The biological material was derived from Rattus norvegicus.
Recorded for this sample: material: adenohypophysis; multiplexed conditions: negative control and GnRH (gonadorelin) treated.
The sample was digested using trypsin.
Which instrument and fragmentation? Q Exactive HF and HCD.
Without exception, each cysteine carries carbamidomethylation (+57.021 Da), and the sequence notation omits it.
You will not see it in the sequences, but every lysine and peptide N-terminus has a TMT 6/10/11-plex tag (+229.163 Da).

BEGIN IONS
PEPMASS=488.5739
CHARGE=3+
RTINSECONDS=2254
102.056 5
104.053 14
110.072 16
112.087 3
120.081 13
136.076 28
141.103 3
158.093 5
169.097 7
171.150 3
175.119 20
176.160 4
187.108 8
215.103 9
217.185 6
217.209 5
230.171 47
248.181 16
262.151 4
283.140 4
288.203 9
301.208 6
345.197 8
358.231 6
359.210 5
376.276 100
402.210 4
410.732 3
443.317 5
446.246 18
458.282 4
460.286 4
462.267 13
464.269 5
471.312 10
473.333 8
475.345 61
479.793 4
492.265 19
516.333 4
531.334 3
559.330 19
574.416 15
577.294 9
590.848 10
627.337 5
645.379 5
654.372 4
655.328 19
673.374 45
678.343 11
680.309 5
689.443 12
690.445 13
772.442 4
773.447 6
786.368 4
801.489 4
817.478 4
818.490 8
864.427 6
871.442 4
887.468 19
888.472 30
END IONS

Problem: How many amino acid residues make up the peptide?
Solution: Residue count: 10.

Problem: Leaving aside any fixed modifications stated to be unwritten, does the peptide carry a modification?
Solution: No reportable modification.

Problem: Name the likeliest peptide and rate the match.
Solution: DFYMTDSISR, secure

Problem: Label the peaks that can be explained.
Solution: 104.053 is imm(M), 112.087 is imm(R-NH3), 120.081 is imm(F), 136.076 is imm(Y), 158.093 is y1-NH3, 175.119 is y1, 230.171 is cleaved tag, 262.151 is y2, 345.197 is b1, 462.267 is y4, 464.269 is a2, 492.265 is b2, 577.294 is y5, 627.337 is a3, 655.328 is b3, 678.343 is y6, 786.368 is b4

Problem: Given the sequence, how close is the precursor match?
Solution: With a calculated m/z of 488.5728, the error comes to +2.3 ppm.